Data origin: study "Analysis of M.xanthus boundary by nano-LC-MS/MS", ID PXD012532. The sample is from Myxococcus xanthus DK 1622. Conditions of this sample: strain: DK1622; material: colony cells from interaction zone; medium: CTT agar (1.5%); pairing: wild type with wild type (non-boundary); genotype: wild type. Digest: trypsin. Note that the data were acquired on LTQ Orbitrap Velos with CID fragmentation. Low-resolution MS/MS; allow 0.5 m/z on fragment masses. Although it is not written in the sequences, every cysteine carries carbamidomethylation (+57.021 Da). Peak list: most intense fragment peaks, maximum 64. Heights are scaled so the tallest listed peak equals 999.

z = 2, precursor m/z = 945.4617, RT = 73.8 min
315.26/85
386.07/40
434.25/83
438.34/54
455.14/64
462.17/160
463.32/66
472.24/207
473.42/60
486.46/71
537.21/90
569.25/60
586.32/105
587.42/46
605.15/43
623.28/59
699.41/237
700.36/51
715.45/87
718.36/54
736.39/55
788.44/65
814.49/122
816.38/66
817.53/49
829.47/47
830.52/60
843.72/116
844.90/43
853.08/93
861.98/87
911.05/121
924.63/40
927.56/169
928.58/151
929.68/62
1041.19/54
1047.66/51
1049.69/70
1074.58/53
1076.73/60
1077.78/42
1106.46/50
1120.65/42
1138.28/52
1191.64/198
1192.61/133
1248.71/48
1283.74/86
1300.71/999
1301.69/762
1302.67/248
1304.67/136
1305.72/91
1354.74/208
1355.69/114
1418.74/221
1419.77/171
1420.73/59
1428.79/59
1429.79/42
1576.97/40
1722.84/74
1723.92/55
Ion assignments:
| m/z | ion |
|---|---|
| 472.24 | y4 |
| 586.32 | y5 |
| 699.41 | y6 |
| 814.49 | y7 |
| 927.56 | y8 |
| 1074.58 | y9 |
| 1300.71 | y11 |
| 1428.79 | y12 |
| 315.26 | b3 |
| 462.17 | b4 |
| 816.38 | b7 |
| 1076.73 | b9 |
| 1191.64 | b10 |
| 1304.67 | b11 |
| 1418.74 | b12 |
| 569.25 | y5-NH3 |
| 1283.74 | y11-NH3 |
| 434.25 | a4 |
| 463.32 | b4 isotope |
| 473.42 | y4 isotope |
| 587.42 | y5 isotope |
| 700.36 | y6 isotope |
| 1077.78 | b9 isotope |
| 1192.61 | b10 isotope |
| 1301.69 | y11 isotope |
| 1305.72 | b11 isotope |
| 1419.77 | b12 isotope |
| 1429.79 | y12 isotope |
Best candidate: GEQFKPEFLDINPNNK (90%)
Monoisotopic mass: 1888.9319 Da
Precursor mass error: -12.2 ppm
Cleavages seen: 9 of 15
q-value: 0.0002
Source protein: Glutathione S-transferase domain protein (MXAN_0864, Q1DDZ8)
Position in protein: 36-51